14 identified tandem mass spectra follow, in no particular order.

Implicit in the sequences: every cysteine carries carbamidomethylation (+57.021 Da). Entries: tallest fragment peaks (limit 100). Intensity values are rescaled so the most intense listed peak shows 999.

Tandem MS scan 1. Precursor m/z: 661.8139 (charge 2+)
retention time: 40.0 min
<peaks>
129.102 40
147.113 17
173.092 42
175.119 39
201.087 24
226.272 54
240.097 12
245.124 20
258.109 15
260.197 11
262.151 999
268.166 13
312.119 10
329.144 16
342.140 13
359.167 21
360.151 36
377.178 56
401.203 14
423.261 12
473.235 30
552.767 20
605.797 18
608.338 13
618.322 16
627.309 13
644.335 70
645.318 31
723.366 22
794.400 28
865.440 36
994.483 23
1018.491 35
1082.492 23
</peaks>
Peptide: AEQEAADNAYLK 90%
Marked peaks: {"129.102": "y1-18", "147.113": "y1", "173.092": "a2", "201.087": "b2", "260.197": "y2", "312.119": "b3-17", "329.144": "b3", "423.261": "y3", "552.767": "y10-18^2", "608.338": "y5", "723.366": "y6", "794.400": "y7", "865.440": "y8", "994.483": "y9"}

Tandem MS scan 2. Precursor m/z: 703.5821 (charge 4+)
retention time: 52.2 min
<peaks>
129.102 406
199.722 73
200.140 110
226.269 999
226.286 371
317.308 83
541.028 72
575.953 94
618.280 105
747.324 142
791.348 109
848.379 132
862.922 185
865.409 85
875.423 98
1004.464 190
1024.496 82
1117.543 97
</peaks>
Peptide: AKEDDTSGPSVHGNWIIEKEDAAGER 90%
Marked peaks: {"200.140": "b2", "618.280": "y6", "747.324": "b7", "791.348": "b15^2", "862.922": "y15^2", "875.423": "y8", "1004.464": "y9", "1024.496": "b19-17^2", "1117.543": "y10"}

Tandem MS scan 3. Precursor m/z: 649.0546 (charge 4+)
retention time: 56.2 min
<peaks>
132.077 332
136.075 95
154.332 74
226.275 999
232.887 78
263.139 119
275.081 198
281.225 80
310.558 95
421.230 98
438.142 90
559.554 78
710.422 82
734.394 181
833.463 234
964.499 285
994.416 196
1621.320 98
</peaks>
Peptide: NCYVVPHNESSDQVMVDVVHHK 90%
Marked peaks: {"136.075": "imm(Y)", "275.081": "b2", "421.230": "y3", "438.142": "b3", "734.394": "y6", "833.463": "y7", "964.499": "y8"}

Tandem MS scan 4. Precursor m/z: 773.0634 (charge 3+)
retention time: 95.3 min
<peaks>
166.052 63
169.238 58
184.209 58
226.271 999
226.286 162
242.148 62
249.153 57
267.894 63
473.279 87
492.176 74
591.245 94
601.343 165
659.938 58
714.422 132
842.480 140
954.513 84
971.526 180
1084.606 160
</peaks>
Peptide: M[+15.9949]SEQVTLQTQALEQLQANIR 90%
Marked peaks: {"242.148": "int. LQ", "473.279": "y4", "492.176": "b4", "591.245": "b5", "601.343": "y5", "714.422": "y6", "842.480": "y7", "954.513": "y8-17", "971.526": "y8", "1084.606": "y9"}

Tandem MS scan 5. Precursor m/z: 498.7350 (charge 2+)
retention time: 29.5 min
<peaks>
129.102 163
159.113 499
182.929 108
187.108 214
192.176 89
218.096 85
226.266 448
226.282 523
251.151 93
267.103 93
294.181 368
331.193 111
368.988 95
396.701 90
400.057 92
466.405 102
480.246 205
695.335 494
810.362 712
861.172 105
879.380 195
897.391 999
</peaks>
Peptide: VSDGSAGEFK 99%
Marked peaks: {"129.102": "y1-18", "159.113": "a2", "187.108": "b2", "294.181": "y2", "480.246": "y4", "695.335": "y7", "810.362": "y8", "879.380": "y9-18", "897.391": "y9"}

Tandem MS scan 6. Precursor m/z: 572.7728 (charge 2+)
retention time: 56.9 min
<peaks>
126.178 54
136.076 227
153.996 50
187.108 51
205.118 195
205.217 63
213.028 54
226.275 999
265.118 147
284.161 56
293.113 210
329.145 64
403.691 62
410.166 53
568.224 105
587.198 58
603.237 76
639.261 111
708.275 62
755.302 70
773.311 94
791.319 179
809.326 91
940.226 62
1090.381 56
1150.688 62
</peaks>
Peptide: YESSTASTLVS 90%
Marked peaks: {"136.076": "imm(Y)", "187.108": "y2-18", "205.118": "y2", "265.118": "a2", "293.113": "b2", "568.224": "b5", "639.261": "b6", "708.275": "b7-18", "809.326": "b8-18"}

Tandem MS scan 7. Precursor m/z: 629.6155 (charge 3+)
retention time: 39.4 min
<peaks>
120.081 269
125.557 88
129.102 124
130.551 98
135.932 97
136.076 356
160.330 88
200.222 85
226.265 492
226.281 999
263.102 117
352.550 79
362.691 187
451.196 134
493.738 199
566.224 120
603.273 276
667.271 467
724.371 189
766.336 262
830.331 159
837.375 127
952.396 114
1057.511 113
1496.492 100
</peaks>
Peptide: KTHNSGVFDAYTDEM[+15.9949]R 90%
Marked peaks: {"120.081": "imm(F)", "136.076": "imm(Y)", "263.102": "int. FD", "362.691": "b7^2", "451.196": "y3", "493.738": "b9^2", "566.224": "y4", "603.273": "y5-64", "667.271": "y5", "724.371": "b7", "766.336": "y6-64", "830.331": "y6", "837.375": "y7-64", "952.396": "y8-64", "1057.511": "b10"}

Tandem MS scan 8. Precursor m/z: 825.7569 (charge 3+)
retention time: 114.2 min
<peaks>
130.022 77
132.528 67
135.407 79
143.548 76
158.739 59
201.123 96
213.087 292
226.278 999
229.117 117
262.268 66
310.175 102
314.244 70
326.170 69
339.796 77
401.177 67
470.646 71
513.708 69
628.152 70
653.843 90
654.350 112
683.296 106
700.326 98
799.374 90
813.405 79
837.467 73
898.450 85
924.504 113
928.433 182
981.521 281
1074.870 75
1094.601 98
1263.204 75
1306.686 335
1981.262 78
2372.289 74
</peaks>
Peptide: TGGNAADLIDLQPDIGSLTDVVYK 90%
Marked peaks: {"310.175": "y2", "326.170": "int. PDI", "401.177": "b5", "653.843": "y12^2", "654.350": "y12^2 iso1", "683.296": "b8-17", "700.326": "b8", "813.405": "b9", "837.467": "y7", "924.504": "y8", "928.433": "b10", "981.521": "y9", "1094.601": "y10", "1306.686": "y12"}

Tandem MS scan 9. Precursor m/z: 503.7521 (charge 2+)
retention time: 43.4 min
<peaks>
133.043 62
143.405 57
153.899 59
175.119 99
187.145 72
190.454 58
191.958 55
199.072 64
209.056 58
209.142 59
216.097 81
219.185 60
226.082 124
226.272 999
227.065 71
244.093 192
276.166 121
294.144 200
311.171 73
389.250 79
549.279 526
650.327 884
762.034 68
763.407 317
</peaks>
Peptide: ENITCLTR 99%
Marked peaks: {"133.043": "imm(C(cam))", "175.119": "y1", "216.097": "a2", "226.082": "b2-18", "227.065": "b2-17", "244.093": "b2", "276.166": "y2", "389.250": "y3", "549.279": "y4", "650.327": "y5", "763.407": "y6"}

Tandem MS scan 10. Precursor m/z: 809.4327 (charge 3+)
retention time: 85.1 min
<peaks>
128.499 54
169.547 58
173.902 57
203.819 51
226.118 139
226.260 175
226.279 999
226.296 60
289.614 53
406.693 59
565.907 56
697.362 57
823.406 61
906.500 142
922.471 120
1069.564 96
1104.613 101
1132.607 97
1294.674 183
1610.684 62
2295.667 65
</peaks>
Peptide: HDRDSVLVPIPQYPLYSASIR 90%
Marked peaks: {"823.406": "b7", "906.500": "y8", "922.471": "b8", "1069.564": "y9", "1104.613": "a10", "1132.607": "b10", "1294.674": "y11"}

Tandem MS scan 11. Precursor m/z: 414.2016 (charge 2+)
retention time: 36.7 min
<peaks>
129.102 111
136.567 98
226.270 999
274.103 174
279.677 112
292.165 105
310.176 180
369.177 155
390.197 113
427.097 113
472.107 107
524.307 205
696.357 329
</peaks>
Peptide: MGDTLYK 98%
Marked peaks: {"129.102": "y1-18", "274.103": "int. GDT", "292.165": "y2-18", "310.176": "y2", "524.307": "y4", "696.357": "y6"}

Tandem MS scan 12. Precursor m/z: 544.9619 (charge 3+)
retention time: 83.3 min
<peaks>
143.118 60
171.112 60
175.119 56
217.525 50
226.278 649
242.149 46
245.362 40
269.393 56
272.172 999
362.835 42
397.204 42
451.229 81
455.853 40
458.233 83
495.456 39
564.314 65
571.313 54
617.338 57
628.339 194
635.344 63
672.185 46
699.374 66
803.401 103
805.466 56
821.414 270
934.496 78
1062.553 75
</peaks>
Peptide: EALHLAEGLAGLADPR 99%
Marked peaks: {"143.118": "int. GL-28", "171.112": "int. GL", "175.119": "y1", "242.149": "int. GLA", "272.172": "y2", "397.204": "int. LADP", "451.229": "b4", "458.233": "y4", "564.314": "b5", "571.313": "y5", "617.338": "b6-18", "628.339": "y6", "635.344": "b6", "699.374": "y7", "803.401": "b8-18", "821.414": "b8", "934.496": "b9", "1062.553": "b11"}

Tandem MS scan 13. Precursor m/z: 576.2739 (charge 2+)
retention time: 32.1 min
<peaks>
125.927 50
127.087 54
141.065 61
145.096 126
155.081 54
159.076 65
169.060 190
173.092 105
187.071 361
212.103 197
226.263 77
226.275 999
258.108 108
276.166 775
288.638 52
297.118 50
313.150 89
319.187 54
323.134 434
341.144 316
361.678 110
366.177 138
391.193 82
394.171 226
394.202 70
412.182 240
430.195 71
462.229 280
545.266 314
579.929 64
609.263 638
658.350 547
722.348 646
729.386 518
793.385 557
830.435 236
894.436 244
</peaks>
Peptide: EGATALM[+15.9949]ADTR 99%
Marked peaks: {"145.096": "int. AT-28", "155.081": "int. AT-18", "159.076": "a2", "169.060": "b2-18", "173.092": "int. AT", "187.071": "b2", "258.108": "b3", "276.166": "y2", "341.144": "b4-18", "361.678": "y6^2", "391.193": "y3", "412.182": "b5-18", "430.195": "b5", "462.229": "y4", "545.266": "y5-64", "609.263": "y5", "658.350": "y6-64", "722.348": "y6", "729.386": "y7-64", "793.385": "y7", "830.435": "y8-64", "894.436": "y8"}

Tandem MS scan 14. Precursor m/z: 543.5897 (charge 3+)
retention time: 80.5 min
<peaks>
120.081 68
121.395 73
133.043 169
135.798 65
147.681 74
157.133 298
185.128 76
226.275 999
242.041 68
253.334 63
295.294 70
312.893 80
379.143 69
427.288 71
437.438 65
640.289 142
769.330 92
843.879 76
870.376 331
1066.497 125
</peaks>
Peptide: AIAFCPVTECSFAR 90%
Marked peaks: {"120.081": "imm(F)", "133.043": "imm(C(cam))", "157.133": "a2", "185.128": "b2", "379.143": "int. AFC", "640.289": "y5", "769.330": "y6", "870.376": "y7", "1066.497": "y9"}

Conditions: The study's record names Synechocystis sp. PCC 6803 and Chlamydomonas reinhardtii. The study identifies interaction partners of the chloroplast protein VIA1 and the thylakoid remodelling factor VIPP1, using FLAG and anti-VIPP1 co-immunoprecipitation with mass spectrometry in Chlamydomonas reinhardtii under standard and high light, in wild type and via1 backgrounds, with bead-only or untagged controls. A FLAG IP of a tagged VIA1 ortholog in Synechocystis sp. PCC 6803 tests conservation. Recorded for this sample: extract: co-immunoprecipitation eluate, in-gel trypsin digest. Digest: trypsin. Fragmentation: HCD.